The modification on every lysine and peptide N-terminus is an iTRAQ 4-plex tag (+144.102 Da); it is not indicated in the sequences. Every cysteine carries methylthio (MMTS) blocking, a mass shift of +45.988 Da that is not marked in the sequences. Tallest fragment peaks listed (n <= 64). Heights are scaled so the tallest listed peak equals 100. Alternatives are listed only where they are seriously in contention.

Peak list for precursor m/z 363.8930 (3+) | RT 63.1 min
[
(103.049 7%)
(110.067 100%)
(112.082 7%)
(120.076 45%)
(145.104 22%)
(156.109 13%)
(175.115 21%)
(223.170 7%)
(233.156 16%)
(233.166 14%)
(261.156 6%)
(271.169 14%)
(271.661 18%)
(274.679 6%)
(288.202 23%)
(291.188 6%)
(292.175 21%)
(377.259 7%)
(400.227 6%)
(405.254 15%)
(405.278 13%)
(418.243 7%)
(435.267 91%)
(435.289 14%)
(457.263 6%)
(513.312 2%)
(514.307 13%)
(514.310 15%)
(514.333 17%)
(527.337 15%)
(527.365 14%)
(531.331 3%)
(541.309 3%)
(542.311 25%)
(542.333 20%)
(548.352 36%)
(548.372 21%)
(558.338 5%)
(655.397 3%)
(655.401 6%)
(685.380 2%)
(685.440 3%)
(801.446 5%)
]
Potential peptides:
1. FLHLFLR, 0.95
Modified residues: only the fixed ones
Molecular formula: C52[13C]3H84N13[15N]O9
Monoisotopic mass: 1088.6617 Da
Share of listed intensity explained: 41%
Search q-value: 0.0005
Order not shown by the fragments: none
Fragment ions: 175.115 -> y1, 271.169 -> y2-NH3, 271.661 -> b3^2, 274.679 -> y4^2, 288.202 -> y2, 292.175 -> b1, 377.259 -> a2, 405.254 -> b2, 418.243 -> y3-NH3, 435.267 -> y3, 531.331 -> y4-NH3, 542.311 -> b3, 548.352 -> y4, 655.401 -> b4

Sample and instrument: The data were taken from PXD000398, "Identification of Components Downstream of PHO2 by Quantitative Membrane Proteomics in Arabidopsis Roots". Material from Arabidopsis thaliana was analysed. The study searched for proteins downstream of the ubiquitin-conjugating enzyme PHO2 in Arabidopsis roots. It used iTRAQ-labelled quantitative membrane proteomics, comparing wild type and the pho2 mutant under two phosphate growth conditions, with SCX-fractionated replicate sets. Conditions of this sample: material: root; fraction: SCX fraction 48. Peptides were generated by digestion with trypsin. The data come from TripleTOF 5600.